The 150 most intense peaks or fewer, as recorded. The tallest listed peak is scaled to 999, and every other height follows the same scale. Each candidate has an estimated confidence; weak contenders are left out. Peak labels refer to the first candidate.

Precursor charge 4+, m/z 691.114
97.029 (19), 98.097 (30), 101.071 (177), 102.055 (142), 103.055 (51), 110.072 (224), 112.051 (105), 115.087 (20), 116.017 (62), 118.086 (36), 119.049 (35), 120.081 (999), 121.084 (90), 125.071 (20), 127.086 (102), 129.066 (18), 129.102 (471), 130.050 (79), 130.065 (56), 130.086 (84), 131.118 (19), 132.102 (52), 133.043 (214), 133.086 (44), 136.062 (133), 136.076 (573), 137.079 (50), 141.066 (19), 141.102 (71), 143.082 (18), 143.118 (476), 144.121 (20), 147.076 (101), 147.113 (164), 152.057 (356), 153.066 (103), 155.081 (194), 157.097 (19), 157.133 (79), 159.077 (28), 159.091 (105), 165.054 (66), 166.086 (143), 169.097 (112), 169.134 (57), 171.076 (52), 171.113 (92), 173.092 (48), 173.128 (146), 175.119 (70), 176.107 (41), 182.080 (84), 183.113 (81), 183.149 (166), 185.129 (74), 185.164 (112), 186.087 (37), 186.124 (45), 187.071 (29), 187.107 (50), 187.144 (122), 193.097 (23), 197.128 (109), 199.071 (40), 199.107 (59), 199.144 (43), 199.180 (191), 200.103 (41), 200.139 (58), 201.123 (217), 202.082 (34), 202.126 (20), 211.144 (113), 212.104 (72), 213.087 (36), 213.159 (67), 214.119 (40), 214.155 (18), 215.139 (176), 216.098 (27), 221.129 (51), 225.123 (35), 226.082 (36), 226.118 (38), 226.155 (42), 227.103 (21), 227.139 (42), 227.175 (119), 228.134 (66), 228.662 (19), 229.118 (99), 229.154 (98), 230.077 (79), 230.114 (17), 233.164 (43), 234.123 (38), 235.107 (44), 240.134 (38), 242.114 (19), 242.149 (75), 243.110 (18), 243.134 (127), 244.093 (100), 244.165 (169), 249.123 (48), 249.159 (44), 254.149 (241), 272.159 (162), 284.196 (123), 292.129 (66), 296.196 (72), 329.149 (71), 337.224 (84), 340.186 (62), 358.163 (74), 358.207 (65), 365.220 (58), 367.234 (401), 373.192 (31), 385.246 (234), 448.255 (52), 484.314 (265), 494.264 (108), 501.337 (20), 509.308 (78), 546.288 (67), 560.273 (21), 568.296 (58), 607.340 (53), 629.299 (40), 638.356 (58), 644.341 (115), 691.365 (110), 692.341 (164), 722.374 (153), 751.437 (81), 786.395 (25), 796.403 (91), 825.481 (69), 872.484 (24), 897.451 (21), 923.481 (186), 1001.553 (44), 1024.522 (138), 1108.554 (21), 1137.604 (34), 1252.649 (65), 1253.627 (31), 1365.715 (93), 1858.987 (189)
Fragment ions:
147.113 y1
509.308 y4
638.356 y5
751.437 y6
923.481 y8
1024.522 y9
1137.604 y10
1252.649 y11
1365.715 y12
1858.987 y17
171.113 b1
272.159 b2
385.246 b3
484.314 b4
644.341 b5
129.102 y1-H2O
130.086 y1-NH3
254.149 b2-H2O
367.234 b3-H2O
143.118 a1
244.165 a2
226.118 int(APG)
340.186 int(PLE)
358.163 int(ELD)
365.220 int(PGPL)
373.192 int(LVC[+57.0215])
494.264 int(PGPLE)
568.296 int(PLELD)
102.055 imm. E
120.081 imm. F
133.043 imm. C(cam)
121.084 imm. F iso1
144.121 a1 iso1
Match: [+57.0215]-LTLVC[+57.0215]STAPGPLELDLTGDLESFKK [fairly high]
Calculated mass: 2760.4255 Da; Intensity explained: 39%; Bonds covered: 15 of 24; Organism: Mus musculus; Measured neutral mass: 2760.427 Da

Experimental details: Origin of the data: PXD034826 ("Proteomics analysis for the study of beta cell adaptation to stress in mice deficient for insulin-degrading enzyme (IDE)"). Organism: Mus musculus. The sample: strain: NOD; material: pancreatic islets. Proteins were cut into peptides with trypsin. Spectra from timsTOF. Fragments with a clear isotope pattern were recalculated as singly charged ions.